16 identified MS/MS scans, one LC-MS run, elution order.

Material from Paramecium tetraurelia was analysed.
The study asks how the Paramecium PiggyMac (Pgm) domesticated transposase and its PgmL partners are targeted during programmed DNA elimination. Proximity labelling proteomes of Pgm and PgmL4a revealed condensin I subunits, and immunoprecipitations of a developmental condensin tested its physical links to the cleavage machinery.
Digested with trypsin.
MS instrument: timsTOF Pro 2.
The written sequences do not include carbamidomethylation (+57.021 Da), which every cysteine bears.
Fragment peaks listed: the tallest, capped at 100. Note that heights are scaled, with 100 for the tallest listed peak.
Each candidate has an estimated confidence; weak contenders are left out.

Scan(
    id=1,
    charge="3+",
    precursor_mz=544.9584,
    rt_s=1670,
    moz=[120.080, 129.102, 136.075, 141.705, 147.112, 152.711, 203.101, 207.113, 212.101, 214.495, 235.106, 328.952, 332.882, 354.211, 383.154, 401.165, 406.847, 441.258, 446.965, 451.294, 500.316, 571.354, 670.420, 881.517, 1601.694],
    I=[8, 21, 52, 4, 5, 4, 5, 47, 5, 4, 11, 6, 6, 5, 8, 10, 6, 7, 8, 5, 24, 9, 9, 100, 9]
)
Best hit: AYDTTTVPNVAPQKK
Confidence in the match: strong
Peak identities: 129.102 (y1-18), 136.075 (immonium Y), 147.112 (y1), 203.101 (internal TT), 207.113 (a2), 212.101 (internal PN), 235.106 (b2), 354.211 (internal PQK), 441.258 (y8(2+)), 500.316 (y4), 571.354 (y5), 670.420 (y6), 881.517 (y8)

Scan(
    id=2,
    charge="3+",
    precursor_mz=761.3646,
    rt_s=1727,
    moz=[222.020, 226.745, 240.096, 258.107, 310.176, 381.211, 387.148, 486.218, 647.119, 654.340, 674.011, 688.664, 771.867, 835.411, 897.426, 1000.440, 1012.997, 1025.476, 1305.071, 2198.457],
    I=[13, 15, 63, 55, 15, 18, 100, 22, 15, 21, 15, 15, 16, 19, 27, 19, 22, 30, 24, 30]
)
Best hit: [Acetyl]-SQEVQKEEEKENQTTAAYK
Confidence in the match: strong
Peak identities: 240.096 (b2-18), 258.107 (b2), 310.176 (y2), 381.211 (y3), 387.148 (b3), 486.218 (b4), 654.340 (y6), 1000.440 (b8), 1012.997 (y17(2+)), 1025.476 (y9)

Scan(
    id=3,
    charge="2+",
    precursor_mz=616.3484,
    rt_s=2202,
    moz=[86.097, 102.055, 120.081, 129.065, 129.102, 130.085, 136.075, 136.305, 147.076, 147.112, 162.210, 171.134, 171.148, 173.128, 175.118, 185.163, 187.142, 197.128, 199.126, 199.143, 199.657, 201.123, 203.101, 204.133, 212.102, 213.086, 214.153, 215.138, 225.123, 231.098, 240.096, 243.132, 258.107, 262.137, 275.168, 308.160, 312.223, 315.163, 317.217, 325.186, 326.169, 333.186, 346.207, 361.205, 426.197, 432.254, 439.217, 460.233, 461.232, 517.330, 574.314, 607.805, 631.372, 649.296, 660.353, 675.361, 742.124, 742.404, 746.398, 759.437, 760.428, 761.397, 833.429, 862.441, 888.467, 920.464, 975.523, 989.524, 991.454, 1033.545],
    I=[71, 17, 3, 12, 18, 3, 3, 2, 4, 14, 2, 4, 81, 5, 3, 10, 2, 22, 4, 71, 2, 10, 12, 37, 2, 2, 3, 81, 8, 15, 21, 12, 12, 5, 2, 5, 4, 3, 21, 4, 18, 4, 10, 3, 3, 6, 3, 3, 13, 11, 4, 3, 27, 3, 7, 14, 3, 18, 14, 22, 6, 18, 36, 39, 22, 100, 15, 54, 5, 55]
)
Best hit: VVISSATLDAQK
Confidence in the match: very strong
Peak identities: 86.097 (immonium L/I), 129.102 (y1-18), 130.085 (y1-17), 147.112 (y1), 171.148 (a2), 173.128 (internal IS-28), 187.142 (internal TL-28), 197.128 (internal TL-18), 199.143 (b2), 201.123 (internal IS), 215.138 (internal TL), 275.168 (y2), 312.223 (b3), 346.207 (y3), 461.232 (y4), 574.314 (y5), 675.361 (y6), 746.398 (y7), 833.429 (y8), 920.464 (y9), 1033.545 (y10)

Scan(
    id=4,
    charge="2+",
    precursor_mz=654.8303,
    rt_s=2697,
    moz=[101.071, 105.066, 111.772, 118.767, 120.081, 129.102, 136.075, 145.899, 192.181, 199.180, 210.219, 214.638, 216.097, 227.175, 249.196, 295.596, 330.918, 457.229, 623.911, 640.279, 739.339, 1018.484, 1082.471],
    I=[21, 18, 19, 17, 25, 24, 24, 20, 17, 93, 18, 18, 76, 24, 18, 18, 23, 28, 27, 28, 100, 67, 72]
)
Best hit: LIDDLVAQM[Oxidation]M[Oxidation]K
Confidence in the match: strong
Peak identities: 101.071 (immonium Q), 129.102 (y1-18), 199.180 (a2), 227.175 (b2), 457.229 (b4), 640.279 (y5), 739.339 (y6), 1018.484 (y9-64), 1082.471 (y9)

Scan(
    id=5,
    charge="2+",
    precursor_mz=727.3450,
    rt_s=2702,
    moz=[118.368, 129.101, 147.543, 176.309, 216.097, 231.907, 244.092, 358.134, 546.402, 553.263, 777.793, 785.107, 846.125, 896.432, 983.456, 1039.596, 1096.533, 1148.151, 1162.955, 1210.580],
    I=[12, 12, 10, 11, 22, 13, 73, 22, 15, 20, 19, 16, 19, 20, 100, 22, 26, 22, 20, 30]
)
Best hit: NENLSETLENYK
Confidence in the match: strong
Peak identities: 129.101 (y1-18), 216.097 (a2), 244.092 (b2), 358.134 (b3), 553.263 (y4), 896.432 (y7), 983.456 (y8), 1096.533 (y9), 1210.580 (y10)

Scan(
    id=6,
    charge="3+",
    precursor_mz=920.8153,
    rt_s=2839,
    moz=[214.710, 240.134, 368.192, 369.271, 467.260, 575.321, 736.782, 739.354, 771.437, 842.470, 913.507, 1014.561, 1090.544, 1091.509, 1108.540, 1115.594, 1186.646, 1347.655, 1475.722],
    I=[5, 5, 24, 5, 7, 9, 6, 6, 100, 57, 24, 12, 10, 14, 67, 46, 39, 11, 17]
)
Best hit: VGDLLHGNSGSAPAAQVATTAAPVAQQTK
Confidence in the match: strong
Peak identities: 240.134 (internal APA), 368.192 (internal PAAQ), 467.260 (internal PAAQV), 575.321 (y5), 771.437 (y7), 842.470 (y8), 913.507 (y9), 1014.561 (y10), 1090.544 (b12-18), 1091.509 (b12-17), 1108.540 (b12), 1115.594 (y11), 1186.646 (y12), 1347.655 (b15), 1475.722 (b16)

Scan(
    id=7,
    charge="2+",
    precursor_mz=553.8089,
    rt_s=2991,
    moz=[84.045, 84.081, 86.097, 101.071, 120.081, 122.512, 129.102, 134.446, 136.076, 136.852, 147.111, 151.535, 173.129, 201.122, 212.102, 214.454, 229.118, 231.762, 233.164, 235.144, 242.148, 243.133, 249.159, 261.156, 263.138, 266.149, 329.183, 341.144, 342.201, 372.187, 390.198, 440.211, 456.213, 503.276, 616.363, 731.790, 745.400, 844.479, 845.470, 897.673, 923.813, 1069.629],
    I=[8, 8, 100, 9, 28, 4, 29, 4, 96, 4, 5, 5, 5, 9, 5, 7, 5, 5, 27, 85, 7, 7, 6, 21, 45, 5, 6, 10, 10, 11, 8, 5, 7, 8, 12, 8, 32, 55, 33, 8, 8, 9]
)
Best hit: VYVELLENK
Confidence in the match: very strong
Peak identities: 84.045 (immonium E-18), 84.081 (immonium K-17), 86.097 (immonium L/I), 129.102 (y1-18), 136.076 (immonium Y), 147.111 (y1), 201.122 (internal VE-28), 229.118 (internal VE), 235.144 (a2), 243.133 (internal EL), 261.156 (y2), 263.138 (b2), 342.201 (internal VEL), 372.187 (y3-18), 390.198 (y3), 503.276 (y4), 616.363 (y5), 745.400 (y6), 844.479 (y7)

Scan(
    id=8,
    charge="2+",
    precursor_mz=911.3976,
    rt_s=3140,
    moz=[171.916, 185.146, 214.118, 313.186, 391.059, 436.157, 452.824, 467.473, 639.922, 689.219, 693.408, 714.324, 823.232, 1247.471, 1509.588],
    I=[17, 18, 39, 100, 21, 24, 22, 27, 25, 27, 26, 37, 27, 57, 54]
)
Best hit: NVVVYGSDNCPYCFK
Confidence in the match: strong
Peak identities: 214.118 (b2), 313.186 (b3), 714.324 (y5), 1247.471 (y10), 1509.588 (y12)

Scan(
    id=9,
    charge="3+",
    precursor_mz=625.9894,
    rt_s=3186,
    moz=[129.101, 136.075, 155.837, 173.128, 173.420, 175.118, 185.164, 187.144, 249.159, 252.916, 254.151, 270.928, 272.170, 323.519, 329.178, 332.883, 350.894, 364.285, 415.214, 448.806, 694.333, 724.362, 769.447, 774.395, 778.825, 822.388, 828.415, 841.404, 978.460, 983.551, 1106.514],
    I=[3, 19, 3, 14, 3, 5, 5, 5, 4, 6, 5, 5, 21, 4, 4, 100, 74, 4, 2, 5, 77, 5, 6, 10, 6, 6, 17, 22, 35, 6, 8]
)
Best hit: VTQTINLQHFPYCVR
Confidence in the match: strong
Peak identities: 136.075 (immonium Y), 173.128 (a2), 175.118 (y1), 329.178 (b3), 694.333 (y5), 774.395 (y12(2+)), 841.404 (y6), 978.460 (y7), 1106.514 (y8)

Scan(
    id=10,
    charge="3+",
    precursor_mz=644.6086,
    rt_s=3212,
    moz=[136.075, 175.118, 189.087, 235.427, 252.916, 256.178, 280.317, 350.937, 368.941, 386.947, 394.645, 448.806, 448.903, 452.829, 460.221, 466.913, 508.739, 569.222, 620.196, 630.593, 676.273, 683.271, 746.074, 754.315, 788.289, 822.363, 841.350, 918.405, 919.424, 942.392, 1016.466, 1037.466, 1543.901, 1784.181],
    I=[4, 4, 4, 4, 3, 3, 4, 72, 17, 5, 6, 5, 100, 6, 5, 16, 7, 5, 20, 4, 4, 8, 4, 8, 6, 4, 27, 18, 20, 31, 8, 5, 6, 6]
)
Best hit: CSDAADVSALTSANCFDK
Confidence in the match: strong
Peak identities: 620.196 (b6), 683.271 (y5), 754.315 (y6), 788.289 (b8-18), 841.350 (y7), 942.392 (y8), 1037.466 (y9-18)

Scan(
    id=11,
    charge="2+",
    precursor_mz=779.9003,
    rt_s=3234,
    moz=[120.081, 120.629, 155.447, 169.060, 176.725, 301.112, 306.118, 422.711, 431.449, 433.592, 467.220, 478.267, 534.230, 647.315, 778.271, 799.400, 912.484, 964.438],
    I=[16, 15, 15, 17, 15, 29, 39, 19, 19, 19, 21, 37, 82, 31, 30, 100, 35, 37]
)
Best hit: [Gln->pyro-Glu]-QGHVEIIPNELGNR
Confidence in the match: strong
Peak identities: 169.060 (b2), 306.118 (b3), 534.230 (b5), 647.315 (b6), 799.400 (y7), 912.484 (y8)

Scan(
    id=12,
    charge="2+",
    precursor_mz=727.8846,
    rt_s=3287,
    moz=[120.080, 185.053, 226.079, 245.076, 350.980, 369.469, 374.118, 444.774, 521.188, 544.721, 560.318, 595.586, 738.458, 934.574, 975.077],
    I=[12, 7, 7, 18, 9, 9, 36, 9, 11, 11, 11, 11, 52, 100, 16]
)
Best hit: [Acetyl]-SDEFPVPKPIQR
Confidence in the match: strong
Peak identities: 120.080 (immonium F), 245.076 (b2), 374.118 (b3), 521.188 (b4), 738.458 (y6), 934.574 (y8)

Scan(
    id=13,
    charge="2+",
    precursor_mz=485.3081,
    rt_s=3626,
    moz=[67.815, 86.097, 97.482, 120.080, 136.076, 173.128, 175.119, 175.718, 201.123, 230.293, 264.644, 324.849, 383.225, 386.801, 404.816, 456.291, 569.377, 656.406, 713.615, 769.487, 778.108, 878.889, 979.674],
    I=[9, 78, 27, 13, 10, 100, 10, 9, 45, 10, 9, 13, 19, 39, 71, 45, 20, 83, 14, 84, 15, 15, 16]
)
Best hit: SIISIPAIR
Confidence in the match: very strong
Peak identities: 86.097 (immonium L/I), 173.128 (a2), 175.119 (y1), 201.123 (b2), 383.225 (b4-18), 456.291 (y4), 569.377 (y5), 656.406 (y6), 769.487 (y7)

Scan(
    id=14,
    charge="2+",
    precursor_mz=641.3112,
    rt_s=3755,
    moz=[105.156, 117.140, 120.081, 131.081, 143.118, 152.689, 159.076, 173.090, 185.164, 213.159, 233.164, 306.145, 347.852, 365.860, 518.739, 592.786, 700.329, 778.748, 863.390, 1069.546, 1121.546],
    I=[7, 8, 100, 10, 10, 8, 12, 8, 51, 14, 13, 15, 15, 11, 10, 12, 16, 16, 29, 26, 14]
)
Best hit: SAFIYYFQDK
Confidence in the match: strong
Peak identities: 120.081 (immonium F), 131.081 (a2), 159.076 (b2), 306.145 (b3), 700.329 (y5), 863.390 (y6)

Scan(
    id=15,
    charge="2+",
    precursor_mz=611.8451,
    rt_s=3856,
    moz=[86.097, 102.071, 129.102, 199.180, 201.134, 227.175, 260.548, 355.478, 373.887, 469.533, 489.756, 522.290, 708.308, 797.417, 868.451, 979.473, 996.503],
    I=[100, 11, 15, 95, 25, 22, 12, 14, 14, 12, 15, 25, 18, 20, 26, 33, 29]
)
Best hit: LLQAFQFVEK
Confidence in the match: strong
Peak identities: 86.097 (immonium L/I), 129.102 (y1-18), 199.180 (a2), 227.175 (b2), 489.756 (y8-18(2+)), 522.290 (y4), 797.417 (y6), 868.451 (y7), 996.503 (y8)

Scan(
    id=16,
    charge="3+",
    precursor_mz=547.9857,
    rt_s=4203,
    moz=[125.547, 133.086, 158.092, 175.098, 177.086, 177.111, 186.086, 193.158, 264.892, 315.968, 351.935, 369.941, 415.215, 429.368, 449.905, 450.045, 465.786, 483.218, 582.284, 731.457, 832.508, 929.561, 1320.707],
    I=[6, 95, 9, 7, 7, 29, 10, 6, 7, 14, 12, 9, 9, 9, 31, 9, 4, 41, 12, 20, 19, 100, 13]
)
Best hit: NADVTVIPTSSALLIK
Confidence in the match: strong
Peak identities: 158.092 (a2), 186.086 (b2), 483.218 (b5-18), 582.284 (b6-18), 731.457 (y7), 832.508 (y8), 929.561 (y9)